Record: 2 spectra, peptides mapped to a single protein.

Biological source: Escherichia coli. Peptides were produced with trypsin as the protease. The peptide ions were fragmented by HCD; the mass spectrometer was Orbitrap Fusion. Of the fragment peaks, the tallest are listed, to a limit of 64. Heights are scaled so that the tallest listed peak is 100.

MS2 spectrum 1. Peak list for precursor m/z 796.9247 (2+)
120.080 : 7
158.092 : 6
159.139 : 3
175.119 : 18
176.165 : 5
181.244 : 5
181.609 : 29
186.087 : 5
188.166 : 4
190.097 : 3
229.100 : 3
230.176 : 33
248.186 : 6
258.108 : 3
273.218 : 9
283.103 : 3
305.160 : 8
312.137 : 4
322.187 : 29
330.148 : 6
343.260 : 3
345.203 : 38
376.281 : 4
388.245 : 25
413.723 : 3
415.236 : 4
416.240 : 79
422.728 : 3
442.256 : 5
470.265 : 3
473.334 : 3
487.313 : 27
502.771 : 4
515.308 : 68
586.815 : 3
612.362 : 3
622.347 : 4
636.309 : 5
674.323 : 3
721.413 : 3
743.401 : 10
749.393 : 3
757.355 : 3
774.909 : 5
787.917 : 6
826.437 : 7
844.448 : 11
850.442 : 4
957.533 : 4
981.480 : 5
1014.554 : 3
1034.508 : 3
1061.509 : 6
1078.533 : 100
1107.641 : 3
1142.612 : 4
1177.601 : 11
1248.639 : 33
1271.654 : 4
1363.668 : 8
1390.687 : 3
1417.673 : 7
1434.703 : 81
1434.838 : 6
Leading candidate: (tmt)-DAVPMTLGQEFR - 99%
Peak labels: 120.080 (F immonium), 158.092 (y1-NH3), 175.119 (y1), 186.087 (internal GQ), 229.100 (internal PM), 258.108 (internal QE), 305.160 (y2-NH3), 312.137 (internal PMT-H2O), 322.187 (y2), 330.148 (internal PMT), 345.203 (b1), 388.245 (a2), 416.240 (b2), 487.313 (a3), 515.308 (b3), 612.362 (b4), 636.309 (y5), 743.401 (b5), 749.393 (y6), 787.917 (p-H2O 2+), 826.437 (b6-H2O), 844.448 (b6), 850.442 (y7), 957.533 (b7), 981.480 (y8), 1014.554 (b8), 1061.509 (y9-NH3), 1078.533 (y9), 1142.612 (b9), 1177.601 (y10), 1248.639 (y11), 1271.654 (b10)

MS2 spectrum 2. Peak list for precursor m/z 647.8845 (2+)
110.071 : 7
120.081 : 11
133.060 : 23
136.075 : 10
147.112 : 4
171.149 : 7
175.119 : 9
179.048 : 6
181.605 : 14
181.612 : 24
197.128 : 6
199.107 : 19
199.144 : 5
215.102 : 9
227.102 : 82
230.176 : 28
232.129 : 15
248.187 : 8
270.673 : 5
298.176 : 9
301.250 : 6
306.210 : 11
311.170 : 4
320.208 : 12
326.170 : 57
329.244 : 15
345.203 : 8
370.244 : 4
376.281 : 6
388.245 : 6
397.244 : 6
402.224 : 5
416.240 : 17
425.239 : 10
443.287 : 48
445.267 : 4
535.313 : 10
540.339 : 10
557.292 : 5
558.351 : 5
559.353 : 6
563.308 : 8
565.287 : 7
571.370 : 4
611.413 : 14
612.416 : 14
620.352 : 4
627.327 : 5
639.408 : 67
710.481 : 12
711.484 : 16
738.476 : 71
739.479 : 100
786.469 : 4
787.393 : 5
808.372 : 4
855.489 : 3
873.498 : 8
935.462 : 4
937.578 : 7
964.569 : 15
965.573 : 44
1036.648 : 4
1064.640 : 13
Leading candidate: (tmt)-VNPVVPEVVN - 99%
Peak labels: 133.060 (y1), 215.102 (y2-NH3), 232.129 (y2), 301.250 (a1), 326.170 (internal VPE), 329.244 (b1), 425.239 (internal VVPE), 443.287 (b2), 540.339 (b3), 557.292 (y5), 611.413 (a4), 639.408 (b4), 710.481 (a5), 738.476 (b5), 964.569 (b7)

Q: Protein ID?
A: Aspartate ammonia-lyase (aspA, Q8XDS0).

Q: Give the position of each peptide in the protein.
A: DAVPMTLGQEFR (194-205), VNPVVPEVVN (328-337).

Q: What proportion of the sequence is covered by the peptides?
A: 22 of 478 residues; coverage 5%.